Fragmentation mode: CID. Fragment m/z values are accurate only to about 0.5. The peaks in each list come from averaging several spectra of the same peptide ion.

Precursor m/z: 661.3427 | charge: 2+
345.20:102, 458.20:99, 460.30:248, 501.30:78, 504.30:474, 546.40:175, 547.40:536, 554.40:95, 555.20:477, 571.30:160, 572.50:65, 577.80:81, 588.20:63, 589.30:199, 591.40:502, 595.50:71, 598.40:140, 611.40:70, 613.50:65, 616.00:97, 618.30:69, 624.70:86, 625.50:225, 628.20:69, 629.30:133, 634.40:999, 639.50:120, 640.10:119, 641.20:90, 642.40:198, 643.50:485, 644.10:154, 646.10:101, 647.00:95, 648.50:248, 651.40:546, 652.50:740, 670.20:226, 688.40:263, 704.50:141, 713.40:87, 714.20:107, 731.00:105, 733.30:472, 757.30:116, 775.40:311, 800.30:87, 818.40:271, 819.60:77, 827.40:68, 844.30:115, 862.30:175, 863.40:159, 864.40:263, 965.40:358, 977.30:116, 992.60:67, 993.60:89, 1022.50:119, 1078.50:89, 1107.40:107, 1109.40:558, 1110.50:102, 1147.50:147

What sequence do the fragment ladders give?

The precursor has m/z 661.3427 and charge 2+, which gives a neutral mass of 1320.671 Da.

Start at 19.018 (water plus a proton) and follow the y series from the C-terminus:
y ion 345.20: +326.18 = a gap consistent with Y + Y
y ion 460.30: +115.10 = D
y ion 547.40: +87.10 = S
y ion 634.40: +87.00 = S
y ion 733.30: +98.90 = V
y ion 864.40: +131.10 = M
y ion 965.40: +101.00 = T
y ion 1078.50: +113.10 = L/I
From the last y ion to the intact peptide (MH+): 243.18 = perhaps D + K/Q, or E + N, or G + W, or R + S (order unknown)

The b series is read from the N-terminus and starts from a proton (1.007):
b ion 458.20: +457.19 = residues not identified by this step
b ion 589.30: +131.10 = M
b ion 688.40: +99.10 = V
b ion 775.40: +87.00 = S
b ion 862.30: +86.90 = S
b ion 977.30: +115.00 = D
b ion 1147.50: +170.20 = perhaps A + V, or G + L/I (order unknown)
Remainder from the last b ion to MH+ minus water: 156.17 = R

These singly charged ions give only part of the sequence: [gap 243.18]LTMVSSD[gap 170.20]R. Any L could be I.

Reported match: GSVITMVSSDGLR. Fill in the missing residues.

243.18: GSV, 243.122 by calculation
170.20: GL, 170.106 by calculation
The whole peptide comes to 1320.671 Da, against 1320.671 measured.

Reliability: 0.99
Peak identities: {"345.20": "y3", "458.20": "b5", "460.30": "y4", "547.40": "y5", "571.30": "b6-H2O", "589.30": "b6", "634.40": "y6", "652.50": "precursor-H2O++", "688.40": "b7", "733.30": "y7", "757.30": "b8-H2O", "775.40": "b8", "844.30": "b9-H2O", "862.30": "b9", "864.40": "y8", "965.40": "y9", "977.30": "b10", "1078.50": "y10", "1147.50": "b12"}